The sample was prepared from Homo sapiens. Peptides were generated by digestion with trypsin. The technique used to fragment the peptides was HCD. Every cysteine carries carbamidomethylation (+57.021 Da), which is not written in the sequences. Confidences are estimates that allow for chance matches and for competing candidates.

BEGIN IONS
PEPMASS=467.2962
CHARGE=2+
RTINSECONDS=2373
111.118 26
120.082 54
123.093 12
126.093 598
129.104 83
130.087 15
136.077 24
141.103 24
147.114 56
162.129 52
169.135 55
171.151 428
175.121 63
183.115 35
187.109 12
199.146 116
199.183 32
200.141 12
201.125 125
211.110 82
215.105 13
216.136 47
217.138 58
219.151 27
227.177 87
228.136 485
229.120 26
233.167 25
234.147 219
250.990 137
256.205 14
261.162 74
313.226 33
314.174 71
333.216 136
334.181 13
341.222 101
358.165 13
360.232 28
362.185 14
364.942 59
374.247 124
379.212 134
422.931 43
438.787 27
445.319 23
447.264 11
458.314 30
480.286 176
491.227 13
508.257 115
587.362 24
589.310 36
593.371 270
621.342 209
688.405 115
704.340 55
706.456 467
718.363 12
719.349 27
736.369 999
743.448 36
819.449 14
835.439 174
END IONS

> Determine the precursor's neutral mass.
That works out to 932.578 Da: (m/z − 1.00728) × 2.

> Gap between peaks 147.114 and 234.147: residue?
It works out to 87.033, which fits serine (S) (residue mass 87.032).

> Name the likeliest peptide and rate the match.
[+42.0106]-GKILFVSK
Match confidence: 0.90
Close rivals: GK[+42.0106]ILFVSK [0.10]
Positional isomers that this scan does not fully resolve.

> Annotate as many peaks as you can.
mz,ion
147.114,y(1)
234.147,y(2)
333.216,y(3)
480.286,y(4)
593.371,y(5)
706.456,y(6)
228.136,b(2)
341.222,b(3)
129.104,y(1)-H2O
130.087,y(1)-NH3
216.136,y(2)-H2O
211.110,b(2)-NH3
200.141,a(2)
313.226,a(3)
334.181,int(FVS)
360.232,int(LFV)
374.247,int(ILF)
447.264,int(LFVS)
120.082,imm(F)

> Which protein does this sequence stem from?
Basic helix-loop-helix ARNT-like protein 2 (BMAL2, Q8WYA1), residues 202 to 209.